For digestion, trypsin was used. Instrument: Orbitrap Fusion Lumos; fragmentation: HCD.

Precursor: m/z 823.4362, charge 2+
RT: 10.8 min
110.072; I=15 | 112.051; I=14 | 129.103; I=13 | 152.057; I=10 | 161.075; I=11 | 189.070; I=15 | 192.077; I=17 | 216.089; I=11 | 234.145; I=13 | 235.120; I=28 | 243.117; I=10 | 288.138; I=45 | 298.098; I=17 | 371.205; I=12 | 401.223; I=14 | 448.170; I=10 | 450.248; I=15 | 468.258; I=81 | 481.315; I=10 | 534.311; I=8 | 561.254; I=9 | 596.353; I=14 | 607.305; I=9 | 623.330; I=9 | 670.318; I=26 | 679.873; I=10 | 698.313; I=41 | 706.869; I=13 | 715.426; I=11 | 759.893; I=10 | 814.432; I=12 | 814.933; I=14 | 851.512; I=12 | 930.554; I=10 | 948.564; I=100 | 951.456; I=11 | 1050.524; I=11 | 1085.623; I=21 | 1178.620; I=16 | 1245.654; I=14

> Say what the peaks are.
234.15 y2 +SK
371.21 y3 +H
468.26 y4 +P
596.35 y5 +K
851.51 y8 +GVV
948.56 y9 +P
1085.62 y10 +H
1245.65 y11 +C[Carbamidomethyl]
623.33 y11++
679.87 y12++ +I
189.07 b2 +GM
288.14 b3 +V
401.22 b4 +I
561.25 b5 +C[Carbamidomethyl]
698.31 b6 +H
951.46 b9 +PGV
1050.52 b10 +V
1178.62 b11 +K
706.87 b13++ +PH
129.10 y1-H2O
450.25 y4-H2O
930.55 y9-H2O
534.31 y10-H2O++
161.08 a2
670.32 a6
814.43 precursor-H2O++
814.93 precursor-NH3++
235.12 HP internal
298.10 C[Carbamidomethyl]H internal
481.32 PGVVK internal
110.07 imm(H)

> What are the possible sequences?
GMVIC[Carbamidomethyl]HPGVVKPHSK
Probability correct: 99%
Competing matches: none in contention